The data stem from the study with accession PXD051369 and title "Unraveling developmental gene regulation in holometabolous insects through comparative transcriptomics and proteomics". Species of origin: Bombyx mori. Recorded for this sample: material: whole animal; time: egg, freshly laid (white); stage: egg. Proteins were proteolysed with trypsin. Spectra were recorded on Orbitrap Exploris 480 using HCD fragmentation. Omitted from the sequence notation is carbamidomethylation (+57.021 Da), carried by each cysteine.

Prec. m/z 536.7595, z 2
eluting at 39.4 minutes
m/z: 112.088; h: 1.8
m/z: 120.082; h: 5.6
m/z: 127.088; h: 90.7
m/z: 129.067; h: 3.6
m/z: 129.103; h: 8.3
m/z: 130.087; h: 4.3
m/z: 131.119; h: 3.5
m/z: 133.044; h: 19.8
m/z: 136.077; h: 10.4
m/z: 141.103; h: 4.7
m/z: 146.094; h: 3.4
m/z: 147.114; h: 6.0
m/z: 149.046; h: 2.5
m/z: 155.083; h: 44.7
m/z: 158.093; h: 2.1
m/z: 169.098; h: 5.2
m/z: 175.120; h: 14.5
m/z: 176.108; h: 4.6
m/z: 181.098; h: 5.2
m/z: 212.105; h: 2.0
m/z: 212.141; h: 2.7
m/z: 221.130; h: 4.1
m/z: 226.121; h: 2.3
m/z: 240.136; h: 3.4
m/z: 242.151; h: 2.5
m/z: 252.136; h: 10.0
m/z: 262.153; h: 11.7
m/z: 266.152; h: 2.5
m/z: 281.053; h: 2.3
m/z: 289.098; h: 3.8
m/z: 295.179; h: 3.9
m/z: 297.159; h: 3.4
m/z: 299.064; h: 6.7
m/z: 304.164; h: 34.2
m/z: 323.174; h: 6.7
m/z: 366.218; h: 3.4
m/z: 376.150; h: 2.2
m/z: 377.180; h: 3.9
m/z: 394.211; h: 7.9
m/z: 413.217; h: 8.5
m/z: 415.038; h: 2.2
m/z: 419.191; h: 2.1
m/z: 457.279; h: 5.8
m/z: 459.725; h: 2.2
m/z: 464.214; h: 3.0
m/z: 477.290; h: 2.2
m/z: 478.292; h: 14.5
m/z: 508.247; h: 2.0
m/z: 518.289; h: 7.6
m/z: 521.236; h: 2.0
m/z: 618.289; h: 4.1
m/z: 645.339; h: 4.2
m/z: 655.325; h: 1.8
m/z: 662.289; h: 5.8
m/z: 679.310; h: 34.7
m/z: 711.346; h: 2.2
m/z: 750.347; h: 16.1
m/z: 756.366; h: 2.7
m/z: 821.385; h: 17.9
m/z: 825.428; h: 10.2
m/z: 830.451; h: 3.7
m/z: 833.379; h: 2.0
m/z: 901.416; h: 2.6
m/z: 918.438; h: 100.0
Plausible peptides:
1. GPPAAPYDER	99%
PTMs: none; Formula: C47H69N13O16; Monoisotopic mass: 1071.4985 Da; Mass error: +5.5 ppm; Matched intensity: 70%; Bond coverage: 8 of 9; Residues whose order the peaks leave open: P6-Y7
Assigned peaks: 112.088 [Imm-R-NH3], 127.088 [a2], 136.077 [Imm-Y], 141.103 [int. PA-CO], 155.083 [b2], 158.093 [y1-NH3], 169.098 [int. PA], 175.120 [y1], 240.136 [int. PAA], 252.136 [b3], 266.152 [int. PPA], 295.179 [a4], 304.164 [y2], 323.174 [b4], 366.218 [a5], 376.150 [int. PYD], 394.211 [b5], 419.191 [y3], 459.725 [y8++], 508.247 [y9++], 662.289 [y5-NH3], 679.310 [y5], 750.347 [y6], 821.385 [y7], 901.416 [y8-NH3], 918.438 [y8]